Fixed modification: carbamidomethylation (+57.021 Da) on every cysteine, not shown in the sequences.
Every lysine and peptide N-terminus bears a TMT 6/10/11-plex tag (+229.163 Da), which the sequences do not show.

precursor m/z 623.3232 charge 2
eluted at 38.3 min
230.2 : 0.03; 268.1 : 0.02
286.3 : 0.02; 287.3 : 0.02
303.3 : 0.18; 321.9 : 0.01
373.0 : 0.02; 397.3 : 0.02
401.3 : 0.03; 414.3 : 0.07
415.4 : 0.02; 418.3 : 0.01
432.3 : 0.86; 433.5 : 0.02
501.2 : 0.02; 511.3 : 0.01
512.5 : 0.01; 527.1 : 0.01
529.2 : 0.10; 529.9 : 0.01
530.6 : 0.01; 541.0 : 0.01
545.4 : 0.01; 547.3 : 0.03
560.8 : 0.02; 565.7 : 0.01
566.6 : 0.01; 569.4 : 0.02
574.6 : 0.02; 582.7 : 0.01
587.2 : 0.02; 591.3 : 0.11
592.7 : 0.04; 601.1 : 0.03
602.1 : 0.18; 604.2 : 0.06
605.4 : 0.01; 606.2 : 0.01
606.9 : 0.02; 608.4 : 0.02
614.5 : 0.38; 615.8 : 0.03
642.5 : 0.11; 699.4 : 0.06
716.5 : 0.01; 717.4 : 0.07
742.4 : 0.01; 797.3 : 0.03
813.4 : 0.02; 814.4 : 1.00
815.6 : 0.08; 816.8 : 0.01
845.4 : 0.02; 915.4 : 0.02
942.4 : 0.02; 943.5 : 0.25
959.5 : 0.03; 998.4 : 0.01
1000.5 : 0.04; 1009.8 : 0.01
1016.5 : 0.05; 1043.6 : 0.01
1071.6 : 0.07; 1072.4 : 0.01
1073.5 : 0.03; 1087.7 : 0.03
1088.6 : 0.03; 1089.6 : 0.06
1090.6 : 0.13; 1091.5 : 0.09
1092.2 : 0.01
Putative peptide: GNQIGDEGAR
Confidence: firm, 99%
PTMs: only the fixed ones
Chemical formula: C47[13C]4H85N16[15N]O19
Precursor mass error: +0.5 ppm
Measured neutral mass: 1244.632 Da
Specificity: one end was not made by the enzyme
Residues whose order the peaks leave open: none
Explained peaks: 303.3 (y3); 401.3 (b2); 432.3 (y4); 433.5 (y4 isotope); 529.2 (b3 or y5-H2O); 547.3 (y5); 587.2 (y6-NH3); 604.2 (y6); 605.4 (y6 isotope); 614.5 (precursor-H2O++); 642.5 (b4); 717.4 (y7); 814.4 (b6); 815.6 (b6 isotope); 943.5 (b7); 959.5 (y9); 1000.5 (b8); 1071.6 (b9); 1072.4 (b9 isotope)

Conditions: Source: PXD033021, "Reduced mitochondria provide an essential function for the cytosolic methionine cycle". Organism(s): Paratrimastix pyriformis. Sample details: material: cells; tmt channels: differential centrifugation subcellular fractions (LOPIT). Protease for the digest: trypsin. The peptide ions were fragmented by CID; the mass spectrometer was Orbitrap Fusion. Fragment m/z values are accurate only to about 0.5.